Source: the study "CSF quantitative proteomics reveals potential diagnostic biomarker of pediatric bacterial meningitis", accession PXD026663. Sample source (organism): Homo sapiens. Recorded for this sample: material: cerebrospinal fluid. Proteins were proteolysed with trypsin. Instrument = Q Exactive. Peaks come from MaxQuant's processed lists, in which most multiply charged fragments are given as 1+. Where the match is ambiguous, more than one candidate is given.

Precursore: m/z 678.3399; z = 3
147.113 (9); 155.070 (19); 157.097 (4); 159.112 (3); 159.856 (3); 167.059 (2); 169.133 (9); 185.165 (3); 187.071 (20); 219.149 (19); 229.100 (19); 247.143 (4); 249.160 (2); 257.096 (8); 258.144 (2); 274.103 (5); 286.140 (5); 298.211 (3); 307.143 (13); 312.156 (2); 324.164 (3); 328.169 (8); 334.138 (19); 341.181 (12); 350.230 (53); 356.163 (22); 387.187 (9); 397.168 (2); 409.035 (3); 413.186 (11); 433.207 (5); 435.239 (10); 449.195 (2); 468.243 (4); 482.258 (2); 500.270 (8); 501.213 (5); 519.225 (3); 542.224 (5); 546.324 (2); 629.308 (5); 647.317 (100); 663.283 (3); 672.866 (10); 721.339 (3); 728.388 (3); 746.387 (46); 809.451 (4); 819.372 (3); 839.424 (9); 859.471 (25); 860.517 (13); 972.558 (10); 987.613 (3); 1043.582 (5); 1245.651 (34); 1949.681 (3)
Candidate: C[Pyro-carbamidomethyl]LVGEFVSDALLVPDKC[Carbamidomethyl]K
Certainty: 75%
Could also be: none found
Precursor neutral mass: 2031.998 Da
What each peak is: {"147.113": "y_1", "307.143": "y_2", "435.239": "y_3", "647.317": "y_5", "324.164": "y_5(2+)", "746.387": "y_6", "859.471": "y_7", "972.558": "y_8", "1043.582": "y_9", "1245.651": "y_11", "672.866": "y_12(2+)", "839.424": "y_15(2+)", "257.096": "b_2", "356.163": "b_3", "413.186": "b_4", "542.224": "b_5", "629.308": "y_5-18", "229.100": "a_2", "328.169": "a_3", "157.097": "VG internal", "187.071": "GE internal", "219.149": "FV-28 internal", "247.143": "FV internal", "274.103": "SDA internal", "286.140": "VGE internal", "298.211": "ALL internal", "312.156": "VPD internal", "334.138": "GEF internal", "341.181": "PDK internal", "387.187": "SDAL internal", "433.207": "VGEF internal", "501.213": "PDKC[Carbamidomethyl] internal"}